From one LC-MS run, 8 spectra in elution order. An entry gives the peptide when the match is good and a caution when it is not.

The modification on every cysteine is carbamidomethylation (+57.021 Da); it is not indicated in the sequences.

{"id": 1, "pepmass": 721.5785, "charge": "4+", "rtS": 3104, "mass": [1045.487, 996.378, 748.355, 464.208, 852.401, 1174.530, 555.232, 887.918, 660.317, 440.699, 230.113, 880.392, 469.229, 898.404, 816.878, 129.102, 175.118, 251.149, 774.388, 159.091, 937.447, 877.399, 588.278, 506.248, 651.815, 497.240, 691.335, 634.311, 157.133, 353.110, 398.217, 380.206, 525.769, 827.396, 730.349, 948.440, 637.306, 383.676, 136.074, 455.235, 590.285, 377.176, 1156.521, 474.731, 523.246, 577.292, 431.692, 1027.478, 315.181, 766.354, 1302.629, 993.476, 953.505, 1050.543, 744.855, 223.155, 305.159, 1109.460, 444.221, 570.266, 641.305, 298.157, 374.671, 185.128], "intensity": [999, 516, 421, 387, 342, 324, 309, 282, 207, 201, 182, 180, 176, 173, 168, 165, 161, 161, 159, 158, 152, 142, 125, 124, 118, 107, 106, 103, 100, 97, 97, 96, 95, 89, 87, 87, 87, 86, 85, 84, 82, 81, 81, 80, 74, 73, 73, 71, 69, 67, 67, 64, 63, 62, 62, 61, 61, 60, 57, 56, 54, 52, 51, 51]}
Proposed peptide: HLFS(+79.97)STENLAAGSWKEPAEGGGLSSDR
Confidence: 55%
Lower-ranked matches: HLFSS(+79.97)TENLAAGSWKEPAEGGGLSSDR (40%); HLFSST(+79.97)ENLAAGSWKEPAEGGGLSSDR (5%)
Labelled peaks under the best match: 157.133 -> int(LA-CO), 159.091 -> immonium W, 175.118 -> y1, 185.128 -> int(LA), 223.155 -> a2, 251.149 -> b2, 315.181 -> int(WK), 377.176 -> y3, 380.206 -> b3-H2O, 398.217 -> b3, 444.221 -> int(WKE), 464.208 -> y4, 506.248 -> b9-H3PO4 2+, 523.246 -> y11 2+, 555.232 -> b9 2+, 577.292 -> y5, 634.311 -> y6, 651.815 -> y13 2+, 691.335 -> y7, 730.349 -> y8-H2O, 744.855 -> y14 2+, 748.355 -> y8, 816.878 -> y16 2+, 852.401 -> y17 2+, 877.399 -> y9, 887.918 -> y18 2+, 898.404 -> b8-H3PO4, 948.440 -> y10, 996.378 -> b8, 1027.478 -> y11-H2O, 1045.487 -> y11, 1109.460 -> b9, 1156.521 -> y12-H2O, 1174.530 -> y12, 1302.629 -> y13

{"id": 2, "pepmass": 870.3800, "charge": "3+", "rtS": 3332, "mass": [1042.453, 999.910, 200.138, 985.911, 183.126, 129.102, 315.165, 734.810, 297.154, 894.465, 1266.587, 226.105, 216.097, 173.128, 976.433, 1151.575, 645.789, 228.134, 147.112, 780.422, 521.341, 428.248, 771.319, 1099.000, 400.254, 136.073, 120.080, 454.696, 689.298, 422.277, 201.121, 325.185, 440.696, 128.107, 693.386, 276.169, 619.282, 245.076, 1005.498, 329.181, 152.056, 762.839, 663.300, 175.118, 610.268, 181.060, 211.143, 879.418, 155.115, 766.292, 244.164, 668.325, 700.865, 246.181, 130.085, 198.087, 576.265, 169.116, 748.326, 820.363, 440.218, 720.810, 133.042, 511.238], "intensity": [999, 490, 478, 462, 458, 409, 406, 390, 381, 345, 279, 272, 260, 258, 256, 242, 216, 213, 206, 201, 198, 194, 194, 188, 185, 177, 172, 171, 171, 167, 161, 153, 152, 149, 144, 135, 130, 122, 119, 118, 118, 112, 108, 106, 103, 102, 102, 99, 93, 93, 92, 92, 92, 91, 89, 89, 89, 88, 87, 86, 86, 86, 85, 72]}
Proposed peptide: VTNIIS(+79.97)FDDEEDEQNSGDVFKK
Confidence: 99%
Labelled peaks: 120.080 -> immonium F, 129.102 -> y1-H2O, 130.085 -> y1-NH3, 147.112 -> y1, 173.128 -> a2, 198.087 -> int(TN-H2O), 200.138 -> int(NI-CO), 201.121 -> b2, 216.097 -> int(TN), 228.134 -> int(NI), 245.076 -> int(DE), 276.169 -> int(FK), 297.154 -> b3-H2O, 315.165 -> b3, 329.181 -> int(TNI), 400.254 -> a4, 422.277 -> y3, 428.248 -> b4, 521.341 -> y4, 693.386 -> y6, 762.839 -> y13 2+, 780.422 -> y7, 820.363 -> y14 2+, 894.465 -> y8, 985.911 -> y17-H3PO4 2+, 1005.498 -> y9-NH3, 1042.453 -> y18-H3PO4 2+, 1099.000 -> y19-H3PO4 2+, 1151.575 -> y10, 1266.587 -> y11

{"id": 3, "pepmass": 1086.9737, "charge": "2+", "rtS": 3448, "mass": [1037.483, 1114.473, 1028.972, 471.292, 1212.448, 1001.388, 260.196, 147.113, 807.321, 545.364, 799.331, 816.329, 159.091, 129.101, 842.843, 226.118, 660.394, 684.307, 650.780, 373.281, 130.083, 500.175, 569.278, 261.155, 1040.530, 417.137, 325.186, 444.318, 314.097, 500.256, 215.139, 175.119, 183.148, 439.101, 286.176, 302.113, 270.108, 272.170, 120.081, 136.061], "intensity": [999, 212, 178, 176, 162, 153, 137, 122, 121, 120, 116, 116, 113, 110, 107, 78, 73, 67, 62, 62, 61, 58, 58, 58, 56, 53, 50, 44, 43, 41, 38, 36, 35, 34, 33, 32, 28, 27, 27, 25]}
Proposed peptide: RGTGQS(+79.97)DDSDIWDDTALIK
Confidence: 95%
Labelled peaks: 129.101 -> y1-H2O, 147.113 -> y1, 159.091 -> immonium W, 260.196 -> y2, 286.176 -> int(TAL), 302.113 -> int(WD), 373.281 -> y3, 417.137 -> int(WDD), 444.318 -> y4, 500.256 -> b5, 545.364 -> y5, 569.278 -> b6-H3PO4, 650.780 -> b12-H3PO4 2+, 660.394 -> y6, 684.307 -> b7-H3PO4, 799.331 -> b8-H3PO4, 816.329 -> b15-H3PO4 2+, 1001.388 -> b10-H3PO4, 1114.473 -> b11-H3PO4, 1212.448 -> b11

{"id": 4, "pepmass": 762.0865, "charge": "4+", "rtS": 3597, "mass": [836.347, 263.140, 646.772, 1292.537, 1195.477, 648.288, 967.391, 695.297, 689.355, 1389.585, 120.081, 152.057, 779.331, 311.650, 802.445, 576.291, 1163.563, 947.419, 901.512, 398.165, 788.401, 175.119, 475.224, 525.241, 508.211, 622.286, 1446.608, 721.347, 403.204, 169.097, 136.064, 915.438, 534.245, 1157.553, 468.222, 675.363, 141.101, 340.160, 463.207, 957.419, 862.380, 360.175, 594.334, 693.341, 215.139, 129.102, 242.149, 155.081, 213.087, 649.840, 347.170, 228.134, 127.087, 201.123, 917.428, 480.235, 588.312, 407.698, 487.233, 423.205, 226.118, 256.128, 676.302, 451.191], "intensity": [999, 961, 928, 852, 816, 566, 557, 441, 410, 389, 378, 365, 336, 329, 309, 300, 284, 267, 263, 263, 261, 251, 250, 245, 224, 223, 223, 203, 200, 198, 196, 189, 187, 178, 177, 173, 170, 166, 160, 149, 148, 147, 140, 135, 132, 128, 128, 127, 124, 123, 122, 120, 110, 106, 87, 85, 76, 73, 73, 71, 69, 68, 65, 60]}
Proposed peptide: GAINMGDAFSPAPAGNQGPPPMMGMNMNNR
Confidence: 90%
Labelled peaks: 120.081 -> immonium F, 127.087 -> int(GP-CO), 141.101 -> int(PA-CO), 155.081 -> int(GP), 169.097 -> int(PA), 175.119 -> y1, 226.118 -> int(PAG), 228.134 -> int(IN), 242.149 -> b3, 256.128 -> int(SPA), 340.160 -> int(PAGN), 403.204 -> y3, 423.205 -> int(PPPM), 468.222 -> int(PAGNQ), 487.233 -> b5, 525.241 -> int(PAGNQG), 534.245 -> y4, 646.772 -> y11 2+, 648.288 -> y5, 695.297 -> y12 2+, 779.331 -> y6, 836.347 -> y7, 957.419 -> y18 2+, 967.391 -> y8, 1195.477 -> y10, 1292.537 -> y11, 1389.585 -> y12, 1446.608 -> y13

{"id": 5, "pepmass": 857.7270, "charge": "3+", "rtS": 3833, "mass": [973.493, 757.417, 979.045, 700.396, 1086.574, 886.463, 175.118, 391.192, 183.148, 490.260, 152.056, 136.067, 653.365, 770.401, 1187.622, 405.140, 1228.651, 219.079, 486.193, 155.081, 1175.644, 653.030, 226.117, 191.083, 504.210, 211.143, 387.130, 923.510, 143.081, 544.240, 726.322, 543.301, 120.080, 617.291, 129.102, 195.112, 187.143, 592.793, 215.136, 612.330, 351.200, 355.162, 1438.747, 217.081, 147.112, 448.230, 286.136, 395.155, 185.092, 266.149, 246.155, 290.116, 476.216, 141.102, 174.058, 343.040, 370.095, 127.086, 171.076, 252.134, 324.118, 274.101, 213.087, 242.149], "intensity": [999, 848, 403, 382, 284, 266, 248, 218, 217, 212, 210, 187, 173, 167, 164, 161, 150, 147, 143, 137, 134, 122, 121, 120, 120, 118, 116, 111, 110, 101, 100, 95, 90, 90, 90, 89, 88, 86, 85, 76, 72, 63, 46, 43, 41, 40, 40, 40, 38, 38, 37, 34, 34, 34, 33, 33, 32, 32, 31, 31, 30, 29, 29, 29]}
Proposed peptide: SMADVLGDGGNSS(+79.97)LTISEGPIVSER
Confidence: 50%
Lower-ranked matches: SMADVLGDGGNS(+79.97)SLTISEGPIVSER (45%)
Labelled peaks under the best match: 127.086 -> int(GP-CO), 155.081 -> int(GP), 175.118 -> y1, 183.148 -> int(PI-CO), 187.143 -> int(LT-CO), 191.083 -> a2, 211.143 -> int(PI), 215.136 -> int(LT), 217.081 -> int(SE), 219.079 -> b2, 274.101 -> int(SEG), 286.136 -> int(ADV), 290.116 -> b3, 387.130 -> b4-H2O, 391.192 -> y3, 405.140 -> b4, 476.216 -> a5, 490.260 -> y4, 504.210 -> b5, 617.291 -> b6, 700.396 -> y6, 757.417 -> y7, 886.463 -> y8, 973.493 -> y9, 1086.574 -> y10, 1187.622 -> y11

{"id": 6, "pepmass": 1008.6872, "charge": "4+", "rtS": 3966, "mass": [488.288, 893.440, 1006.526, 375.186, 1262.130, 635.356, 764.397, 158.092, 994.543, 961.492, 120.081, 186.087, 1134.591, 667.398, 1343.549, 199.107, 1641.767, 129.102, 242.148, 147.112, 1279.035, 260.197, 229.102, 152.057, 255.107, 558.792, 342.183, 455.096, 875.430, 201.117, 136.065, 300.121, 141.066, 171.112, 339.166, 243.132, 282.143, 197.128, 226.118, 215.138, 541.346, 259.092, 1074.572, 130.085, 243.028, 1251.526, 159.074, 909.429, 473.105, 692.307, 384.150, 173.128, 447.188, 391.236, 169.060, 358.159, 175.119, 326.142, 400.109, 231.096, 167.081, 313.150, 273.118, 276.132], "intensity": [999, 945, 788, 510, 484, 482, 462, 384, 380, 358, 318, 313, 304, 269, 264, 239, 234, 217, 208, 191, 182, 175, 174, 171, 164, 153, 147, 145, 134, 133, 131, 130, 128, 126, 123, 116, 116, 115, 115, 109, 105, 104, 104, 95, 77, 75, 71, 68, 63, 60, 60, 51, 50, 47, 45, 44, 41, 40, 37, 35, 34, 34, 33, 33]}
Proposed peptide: NASAS(+79.97)FQELEDKKELS(+79.97)EESEDEELQLEEFPMLK
Confidence: 40%
Lower-ranked matches: NASAS(+79.97)FQELEDKKELSEES(+79.97)EDEELQLEEFPMLK (30%); NAS(+79.97)ASFQELEDKKELS(+79.97)EESEDEELQLEEFPMLK (10%); NAS(+79.97)ASFQELEDKKELSEES(+79.97)EDEELQLEEFPMLK (5%)
Labelled peaks under the best match: 120.081 -> immonium F, 129.102 -> y1-H2O, 130.085 -> y1-NH3, 147.112 -> y1, 158.092 -> a2, 169.060 -> b2-NH3, 186.087 -> b2, 215.138 -> int(EL-CO), 229.102 -> int(PM), 231.096 -> int(EE-CO), 242.148 -> int(LQ), 243.132 -> int(EL), 255.107 -> b3-H2O, 259.092 -> int(EE), 260.197 -> y2, 273.118 -> b3, 276.132 -> int(FQ), 326.142 -> b4-H2O, 342.183 -> int(PML), 358.159 -> int(LED), 391.236 -> y3, 488.288 -> y4, 558.792 -> y9-H2O 2+, 635.356 -> y5, 764.397 -> y6, 893.440 -> y7, 1006.526 -> y8, 1134.591 -> y9

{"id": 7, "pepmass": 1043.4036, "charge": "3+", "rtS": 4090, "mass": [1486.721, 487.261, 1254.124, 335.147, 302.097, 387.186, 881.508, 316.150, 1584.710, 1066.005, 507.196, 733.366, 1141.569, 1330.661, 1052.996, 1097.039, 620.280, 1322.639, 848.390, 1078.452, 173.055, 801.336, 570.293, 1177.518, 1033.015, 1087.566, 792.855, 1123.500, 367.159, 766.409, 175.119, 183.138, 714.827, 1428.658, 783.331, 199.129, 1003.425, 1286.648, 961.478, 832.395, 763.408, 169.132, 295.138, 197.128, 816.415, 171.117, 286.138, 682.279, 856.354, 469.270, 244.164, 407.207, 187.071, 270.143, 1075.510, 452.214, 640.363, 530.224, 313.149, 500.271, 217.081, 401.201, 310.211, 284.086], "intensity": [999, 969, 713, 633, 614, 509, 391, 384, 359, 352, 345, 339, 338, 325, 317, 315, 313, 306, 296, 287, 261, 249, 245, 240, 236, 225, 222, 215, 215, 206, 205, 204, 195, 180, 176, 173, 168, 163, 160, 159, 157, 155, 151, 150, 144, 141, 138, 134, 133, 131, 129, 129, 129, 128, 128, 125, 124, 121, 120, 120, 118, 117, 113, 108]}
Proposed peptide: DGEVGVNSDMHYELS(+79.97)GDS(+79.97)DLDLLGDCR
Confidence: 30%
Lower-ranked matches: DGEVGVNS(+79.97)DMHYELS(+79.97)GDSDLDLLGDCR (15%); DGEVGVNS(+79.97)DMHYELSGDS(+79.97)DLDLLGDCR (15%); DGEVGVNSDMHY(+79.97)ELSGDS(+79.97)DLDLLGDCR (10%)
Labelled peaks under the best match: 173.055 -> b2, 175.119 -> y1, 217.081 -> y3-NH3 2+, 284.086 -> b3-H2O, 286.138 -> int(GEV), 302.097 -> b3, 335.147 -> y2, 507.196 -> y4, 620.280 -> y5, 733.366 -> y6, 848.390 -> y7, 961.478 -> y8

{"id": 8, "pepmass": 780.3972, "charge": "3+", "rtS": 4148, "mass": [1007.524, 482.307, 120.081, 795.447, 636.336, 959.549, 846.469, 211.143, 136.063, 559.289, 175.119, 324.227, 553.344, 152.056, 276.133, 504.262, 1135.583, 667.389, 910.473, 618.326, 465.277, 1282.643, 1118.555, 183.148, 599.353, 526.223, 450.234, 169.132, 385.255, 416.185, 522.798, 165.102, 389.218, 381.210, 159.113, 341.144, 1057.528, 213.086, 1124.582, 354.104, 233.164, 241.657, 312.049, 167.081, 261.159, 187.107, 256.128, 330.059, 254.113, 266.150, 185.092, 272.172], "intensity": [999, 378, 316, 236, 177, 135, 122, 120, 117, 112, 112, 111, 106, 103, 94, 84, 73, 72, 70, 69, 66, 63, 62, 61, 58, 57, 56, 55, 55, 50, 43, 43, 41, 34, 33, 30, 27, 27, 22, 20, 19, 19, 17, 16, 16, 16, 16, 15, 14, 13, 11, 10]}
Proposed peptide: SVS(+79.97)PSPVPLLFQPDQNAPPIR
Confidence: 80%
Lower-ranked matches: SVSPS(+79.97)PVPLLFQPDQNAPPIR (10%); S(+79.97)VSPSPVPLLFQPDQNAPPIR (10%)
Labelled peaks under the best match: 120.081 -> immonium F, 159.113 -> a2, 167.081 -> int(PS-H2O), 175.119 -> y1, 183.148 -> int(PL-CO), 185.092 -> int(PS), 187.107 -> b2, 211.143 -> int(PL), 213.086 -> int(PD), 233.164 -> int(LF-CO), 241.657 -> y4 2+, 256.128 -> b3-H3PO4, 261.159 -> int(LF), 266.150 -> int(APP), 276.133 -> int(FQ), 324.227 -> int(PLL), 341.144 -> int(QPD), 354.104 -> b3, 381.210 -> int(PSPV), 385.255 -> y3, 389.218 -> int(LFQ), 465.277 -> y4-NH3, 482.307 -> y4, 504.262 -> y9 2+, 526.223 -> int(PDQNA), 553.344 -> y5, 559.289 -> y10-H2O 2+, 599.353 -> int(PLLFQ), 636.336 -> b7-H3PO4, 667.389 -> y6, 795.447 -> y7, 846.469 -> b9-H3PO4, 910.473 -> y8, 959.549 -> b10-H3PO4, 1007.524 -> y9, 1057.528 -> b10, 1118.555 -> y10-NH3, 1135.583 -> y10, 1282.643 -> y11

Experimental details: The sample was sourced from Homo sapiens. Sample details: material: cancer cell line. The protein sample was treated with trypsin for digestion. Measured on Q Exactive Plus.